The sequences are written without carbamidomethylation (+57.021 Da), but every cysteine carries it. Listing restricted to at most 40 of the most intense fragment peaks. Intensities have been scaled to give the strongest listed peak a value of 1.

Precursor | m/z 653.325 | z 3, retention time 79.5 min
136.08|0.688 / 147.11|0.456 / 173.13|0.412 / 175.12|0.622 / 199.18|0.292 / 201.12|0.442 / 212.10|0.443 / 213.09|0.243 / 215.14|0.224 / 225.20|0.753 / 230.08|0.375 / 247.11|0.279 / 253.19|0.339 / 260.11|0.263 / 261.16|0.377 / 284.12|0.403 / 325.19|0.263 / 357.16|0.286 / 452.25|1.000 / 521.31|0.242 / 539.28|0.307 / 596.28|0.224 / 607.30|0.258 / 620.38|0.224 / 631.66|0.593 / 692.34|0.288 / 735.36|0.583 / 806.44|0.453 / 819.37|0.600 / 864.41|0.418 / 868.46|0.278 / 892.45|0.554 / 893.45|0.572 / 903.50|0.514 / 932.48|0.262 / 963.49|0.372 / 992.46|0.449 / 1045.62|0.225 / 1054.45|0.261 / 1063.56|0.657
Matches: {"VSPNLPCVVQEGAMVMAR": "good, 90%"}
Modified residues: only the fixed ones
Molecular formula: C82H140N24O25S3
Theoretical neutral mass: 1956.9584 Da
Matched intensity: 14%
Protein: Pyrroline-5-carboxylate reductase 3 (Pycr3, Q9DCC4)
Location: 123-140
Observed mass: 1956.953 Da
Order taken from the database: V1-V9, G12-A13, M14-A17
Peak labels: 175.12 (y_1) | 735.36 (y_7) | 992.46 (y_9) | 864.41 (y_8) | 607.30 (y_5)

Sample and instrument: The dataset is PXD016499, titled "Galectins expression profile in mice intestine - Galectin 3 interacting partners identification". Sample origin: Mus musculus. Sample details: strain: C57BL/6; material: jejunum enterocytes. The peptides come from proteins digested with trypsin. Tandem mass spectra were obtained by HCD.